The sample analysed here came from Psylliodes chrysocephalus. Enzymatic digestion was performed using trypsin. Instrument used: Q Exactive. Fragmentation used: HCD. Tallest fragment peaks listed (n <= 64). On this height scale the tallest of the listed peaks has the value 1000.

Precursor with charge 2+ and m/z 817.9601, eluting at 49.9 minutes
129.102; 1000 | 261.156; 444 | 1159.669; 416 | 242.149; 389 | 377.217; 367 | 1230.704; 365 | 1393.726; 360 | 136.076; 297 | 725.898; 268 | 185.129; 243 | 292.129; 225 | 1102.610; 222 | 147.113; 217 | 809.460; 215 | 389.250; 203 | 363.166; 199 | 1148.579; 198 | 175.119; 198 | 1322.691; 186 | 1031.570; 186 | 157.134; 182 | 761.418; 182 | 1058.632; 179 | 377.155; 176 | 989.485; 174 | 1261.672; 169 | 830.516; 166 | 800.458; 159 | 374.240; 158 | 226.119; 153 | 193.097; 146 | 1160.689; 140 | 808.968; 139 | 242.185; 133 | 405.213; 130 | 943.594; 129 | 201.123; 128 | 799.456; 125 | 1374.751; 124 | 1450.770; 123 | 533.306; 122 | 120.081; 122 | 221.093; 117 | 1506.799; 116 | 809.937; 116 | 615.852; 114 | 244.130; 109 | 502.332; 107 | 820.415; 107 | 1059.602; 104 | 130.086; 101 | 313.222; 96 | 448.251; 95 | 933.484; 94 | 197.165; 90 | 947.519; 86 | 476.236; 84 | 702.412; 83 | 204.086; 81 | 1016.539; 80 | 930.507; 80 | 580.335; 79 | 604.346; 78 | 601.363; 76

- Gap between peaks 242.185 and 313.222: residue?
  The separation is 71.037, consistent with alanine (A) at residue mass 71.037.

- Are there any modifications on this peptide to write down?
  No, none.

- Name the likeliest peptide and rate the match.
  KLAGYATDLTNLLNK
Match probability: 0.99

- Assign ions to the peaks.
  - y1 +K, 147.113
- y2 +N, 261.156
- y3 +L, 374.240
- y5 +NL, 601.363
- y6 +T, 702.412
- y9 +TDL, 1031.570
- y10 +A, 1102.610
- y12 +GY, 1322.691
- y13 +A, 1393.726
- y14 +L, 1506.799
- b2 +KL, 242.185
- b3 +A, 313.222
- b5 +GY, 533.306
- b6 +A, 604.346
- b8 +TD, 820.415
- b11 +LTN, 1148.579
- b12 +L, 1261.672
- b13 +L, 1374.751
- y1-H2O, 129.102
- y1-NH3, 130.086
- y2-NH3, 244.130
- b10-H2O, 1016.539
- internal LAG, 242.149
- internal AGY, 292.129
- internal AGYA, 363.166
- internal LAGY, 405.213
- imm(Y), 136.076

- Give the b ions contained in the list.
  b2, b3, b5, b6, b8, b11, b12 and b13.

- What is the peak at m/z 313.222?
  Ion b3 is the peak at m/z 313.222: the first 3 residues (KLA), charge 1+.

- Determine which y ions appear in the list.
  y1, y2, y3, y5, y6, y9, y10, y12, y13 and y14.